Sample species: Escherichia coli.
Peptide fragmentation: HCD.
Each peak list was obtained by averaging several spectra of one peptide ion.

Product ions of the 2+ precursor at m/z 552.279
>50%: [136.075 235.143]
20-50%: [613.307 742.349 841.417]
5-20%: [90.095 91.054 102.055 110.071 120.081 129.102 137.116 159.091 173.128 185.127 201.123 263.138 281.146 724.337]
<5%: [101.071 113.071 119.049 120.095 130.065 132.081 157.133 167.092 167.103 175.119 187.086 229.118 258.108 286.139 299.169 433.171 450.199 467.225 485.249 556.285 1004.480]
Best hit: VYVEGAWNR(+10) (0.99)
Elemental formula: C44[13C]6H72N10[15N]4O14 | Theoretical neutral mass: 1102.5435 Da | Explained intensity: 74% | Protein: Protease 7 (ompT, P09169) | Taxon: Escherichia coli | Residues whose order the peaks leave open: none
Peak identities:
* 102.055 = immonium E
* 136.075 = immonium Y
* 159.091 = immonium W
* 185.127 = y(1)
* 201.123 = internal-VE-CO
* 229.118 = internal-VE
* 235.143 = a(2)
* 258.108 = internal-EGA
* 263.138 = b(2)
* 286.139 = internal-VEG
* 299.169 = y(2)
* 485.249 = y(3)
* 556.285 = y(4)
* 613.307 = y(5)
* 724.337 = y(6)-H2O
* 742.349 = y(6)
* 841.417 = y(7)
* 1004.480 = y(8)